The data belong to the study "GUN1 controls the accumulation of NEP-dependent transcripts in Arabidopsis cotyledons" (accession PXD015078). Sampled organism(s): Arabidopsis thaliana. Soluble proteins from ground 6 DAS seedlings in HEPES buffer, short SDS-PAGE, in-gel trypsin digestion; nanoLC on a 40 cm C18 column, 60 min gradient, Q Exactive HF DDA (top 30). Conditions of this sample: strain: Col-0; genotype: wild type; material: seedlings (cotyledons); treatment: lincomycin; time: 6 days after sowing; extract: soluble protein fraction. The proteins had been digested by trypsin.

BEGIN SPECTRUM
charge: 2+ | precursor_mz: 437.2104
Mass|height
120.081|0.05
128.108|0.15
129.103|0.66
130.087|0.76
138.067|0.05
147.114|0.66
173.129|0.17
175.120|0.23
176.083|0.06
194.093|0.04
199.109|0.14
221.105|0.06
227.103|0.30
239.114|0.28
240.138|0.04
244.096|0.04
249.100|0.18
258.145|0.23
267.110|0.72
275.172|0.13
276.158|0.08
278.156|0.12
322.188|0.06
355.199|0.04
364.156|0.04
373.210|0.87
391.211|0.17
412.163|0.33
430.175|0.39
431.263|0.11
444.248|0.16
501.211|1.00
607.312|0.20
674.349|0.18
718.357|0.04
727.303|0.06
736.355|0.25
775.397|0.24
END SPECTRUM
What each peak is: 501.211 -> b4+ | 373.210 -> y3+ | 130.087 -> y1-NH3+ | 267.110 -> b2+ | 147.114 -> y1+ | 129.103 -> y1-H2O+ | 430.175 -> b3+ | 412.163 -> b3-H2O+ | 227.103 -> int(PE) | 239.114 -> a2+ | 736.355 -> y6+ | 258.145 -> y2-H2O+ | 607.312 -> y5+ | 249.100 -> b2-H2O+ | 444.248 -> y4+ | 199.109 -> int(PE-CO) | 276.158 -> y2+ | 727.303 -> b6+ | 364.156 -> b6++ | 355.199 -> y3-H2O+
Ranking:
* HEYAPEK | almost certain
Calculated mass: 872.4028 Da | Mass error: +3.9 ppm | Backbone bonds with an ion: 6 of 6 | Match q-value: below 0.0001